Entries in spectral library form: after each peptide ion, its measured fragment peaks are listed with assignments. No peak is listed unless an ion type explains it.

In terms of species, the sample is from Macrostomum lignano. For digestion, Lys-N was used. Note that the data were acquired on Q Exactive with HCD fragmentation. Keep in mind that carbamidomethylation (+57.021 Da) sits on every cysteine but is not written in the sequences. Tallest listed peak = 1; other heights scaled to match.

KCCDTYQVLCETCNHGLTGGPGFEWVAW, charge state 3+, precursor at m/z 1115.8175
    101.072[0.02] = immonium Q
    102.056[0.02] = immonium E
    110.072[0.03] = immonium H
    120.081[0.22] = immonium F
    133.043[0.03] = immonium C(cam)
    136.076[0.04] = immonium Y
    143.118[0.03] = internal GL-CO
    155.082[0.04] = internal GP
    159.092[1.00] = immonium W
    171.113[0.04] = internal GL
    187.087[0.03] = y1-H2O
    205.098[0.45] = y1
    212.103[0.03] = internal GGP
    258.124[0.02] = y2-H2O
    258.160[0.10] = internal WV-CO
    269.125[0.02] = internal GGPG
    276.135[0.38] = y2
    277.119[0.04] = internal FE
    286.155[0.09] = internal WV
    288.134[0.02] = internal EW-CO
    289.133[0.03] = b2
    292.130[0.02] = internal YQ
    298.119[0.04] = internal EW-H2O
    302.150[0.03] = internal PGF
    316.130[0.05] = internal EW
    357.193[0.05] = y3-H2O
    375.204[0.03] = y3
    397.187[0.02] = internal EWV-H2O
    415.198[0.03] = internal EWV
    431.193[0.11] = internal PGFE
    436.095[0.02] = internal CCD
    449.164[0.02] = b3
    478.684[0.02] = b7^2
    528.220[0.04] = b8^2
    561.283[0.02] = y4
    564.192[0.08] = b4
    617.272[0.04] = internal PGFEW
    647.231[0.02] = b5-H2O
    665.238[0.02] = b5
    716.344[0.02] = internal PGFEWV
    828.303[0.05] = b6
    956.361[0.08] = b7
    985.384[0.02] = b15^2
    1013.899[0.03] = b16^2
    1027.438[0.02] = a8
    1038.409[0.02] = b8-NH3
    1055.429[0.12] = b8
    1070.441[0.08] = b17^2
    1111.960[0.05] = b18-H2O^2
    1120.963[0.05] = b18^2
    1140.969[0.03] = b19-NH3^2
    1149.473[0.03] = b19^2
    1149.977[0.05] = b19^2 13C
    1168.512[0.07] = b9
    1168.978[0.02] = b20-H2O^2
    1177.986[0.12] = b20^2
    1246.516[0.02] = b22-NH3^2
    1255.026[0.09] = b22^2
    1300.542[0.02] = a10
    1320.052[0.02] = b23-NH3^2
    1328.554[0.07] = b10
    1384.071[0.03] = b24-H2O^2
    1393.078[0.19] = b24^2
    1457.591[0.03] = b11
    1486.124[0.02] = b25^2
Confidence: secure, 99%

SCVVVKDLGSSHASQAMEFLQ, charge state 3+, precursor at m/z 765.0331
    101.072[0.11] = immonium Q
    102.056[0.09] = immonium E
    104.053[0.07] = immonium M
    110.072[0.12] = immonium H
    120.081[0.81] = immonium F
    130.050[0.71] = y1-NH3
    131.082[0.03] = internal AS-CO
    133.043[0.03] = immonium C(cam)
    147.077[1.00] = y1
    159.077[0.03] = internal AS
    171.113[0.03] = internal LG
    199.145[0.02] = internal VV
    201.124[0.03] = internal DL-CO
    229.119[0.02] = internal DL
    243.134[0.06] = y2-NH3
    248.070[0.23] = b2
    249.124[0.03] = internal EF-CO
    260.161[0.25] = y2
    261.091[0.04] = internal ME
    277.118[0.03] = internal EF
    287.135[0.03] = internal ASQ
    347.139[0.35] = b3
    418.212[0.04] = a4
    428.198[0.02] = b4-H2O
    446.207[0.22] = b4
    545.277[0.06] = b5
    635.318[0.03] = b12^2
    670.837[0.05] = b13^2
    714.358[0.03] = b14^2
    769.375[0.06] = b15-H2O^2
    778.382[0.10] = b15^2
    788.397[0.03] = b7
    804.893[0.03] = b16-H2O^2
    813.901[0.21] = b16^2
    879.419[0.07] = b17^2
    901.486[0.03] = b8
    935.434[0.02] = y8-H2O
    943.942[0.18] = b18^2
    1017.473[0.04] = b19^2
Confidence: probable, 90%

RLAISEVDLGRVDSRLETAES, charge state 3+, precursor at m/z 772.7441
    102.055[0.09] = immonium E
    106.050[0.03] = y1
    112.087[0.03] = immonium R-NH3
    173.092[0.04] = internal TA
    173.129[0.02] = internal IS-CO
    201.087[0.06] = internal AE
    201.124[0.04] = internal IS
    215.139[0.02] = internal LE-CO
    217.082[0.10] = y2-H2O
    235.093[0.03] = y2
    243.134[0.03] = internal LE
    605.850[0.06] = b11^2
    670.389[0.12] = b6
    704.384[0.03] = b13-NH3^2
    707.869[0.05] = y13-H2O^2
    712.897[0.43] = b13^2
    716.874[1.00] = y13^2
    766.741[0.17] = p-H2O^3
    767.072[0.44] = p-NH3^3
    823.922[0.09] = y15^2
    825.951[0.06] = b15-NH3^2
    867.457[0.06] = b8-NH3
    882.501[0.03] = b16-NH3^2
    882.995[0.04] = b16-NH3^2 13C
    884.485[0.65] = b8
    892.438[0.31] = y8
    931.960[0.03] = y17^2
    947.016[0.06] = b17-NH3^2
    1007.458[0.03] = y9
    1024.020[0.05] = y19^2
    1033.055[0.04] = b19-NH3^2
    1080.562[0.06] = y20^2
    1106.532[0.04] = y10
Confidence: secure, 99%

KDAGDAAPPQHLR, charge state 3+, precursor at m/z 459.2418
    101.072[0.06] = immonium Q
    101.108[0.03] = a1
    110.072[0.27] = immonium H
    112.087[0.06] = immonium R-NH3
    115.087[0.09] = internal AA-CO
    129.066[0.04] = internal AG
    141.103[0.06] = internal AP-CO
    143.082[0.03] = internal AA
    157.109[0.03] = y1-H2O
    158.093[0.03] = y1-NH3
    159.077[0.06] = internal DA-CO
    169.098[0.05] = internal AP
    175.119[0.29] = y1
    187.072[0.08] = internal DA
    195.113[0.05] = internal PP
    213.135[0.04] = y3^2
    226.119[0.12] = b2-H2O
    227.103[0.04] = b2-NH3
    240.135[0.02] = internal AAP
    244.093[0.15] = internal DAG
    244.130[0.13] = b2
    251.151[0.04] = internal HL
    288.204[0.07] = y2
    297.156[0.03] = b3-H2O
    315.131[0.08] = internal AGDA
    315.166[0.12] = b3
    323.171[0.03] = internal PPQ
    325.691[0.32] = y5^2
    359.121[0.05] = internal DAGD
    363.178[0.06] = internal PQH
    372.188[0.04] = b4
    374.217[0.60] = y6^2
    408.236[0.06] = y3-NH3
    425.262[0.20] = y3
    469.205[0.09] = b5-H2O
    476.263[0.03] = internal PQHL
    487.216[0.17] = b5
    530.259[0.04] = a6
    536.294[0.05] = y4-NH3
    540.242[0.08] = b6-H2O
    541.223[0.03] = b6-NH3
    553.322[0.17] = y4
    558.253[0.28] = b6
    573.315[0.03] = internal PPQHL
    601.295[0.08] = a7
    611.278[0.07] = b7-H2O
    629.290[0.37] = b7
    633.348[0.07] = y5-NH3
    650.375[1.00] = y5
    730.402[0.03] = y6-NH3
    747.428[0.47] = y6
    818.466[0.04] = y7
Confidence: secure, 99%

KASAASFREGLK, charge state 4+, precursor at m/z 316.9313
    101.108[0.06] = a1
    102.056[0.04] = immonium E
    112.087[0.07] = immonium R-NH3
    120.081[0.31] = immonium F
    129.103[1.00] = y1-H2O
    130.087[0.62] = y1-NH3
    131.082[0.09] = internal AS-CO
    135.084[0.04] = b3-H2O^2
    143.118[0.04] = internal GL-CO
    147.113[0.45] = y1
    159.077[0.06] = internal AS
    171.113[0.10] = internal GL
    172.145[0.05] = a2
    182.129[0.10] = b2-H2O
    183.113[0.12] = b2-NH3
    200.140[0.22] = b2
    207.113[0.23] = internal SF-CO
    235.108[0.03] = internal SF
    260.197[0.04] = y2
    269.161[0.06] = b3-H2O
    270.145[0.09] = b3-NH3
    287.172[0.15] = b3
    301.685[0.05] = y5^2
    323.171[0.06] = b7-H2O^2
    330.214[0.09] = a4
    340.198[0.08] = b4-H2O
    341.182[0.06] = b4-NH3
    343.172[0.03] = internal REG
    358.209[0.43] = b4
    375.219[0.17] = y6^2
    391.209[0.06] = internal SFR
    409.729[0.04] = y7-H2O^2
    418.735[0.38] = y7^2
    429.244[0.04] = b5
    445.249[0.06] = y8-H2O^2
    446.261[0.03] = y4
    454.254[0.06] = y8^2
    462.248[0.03] = internal ASFR
    490.241[0.06] = internal FREG
    520.252[0.04] = internal SFRE
    585.337[0.03] = y5-NH3
    602.364[0.05] = y5
    749.431[0.04] = y6
Confidence: secure, 99%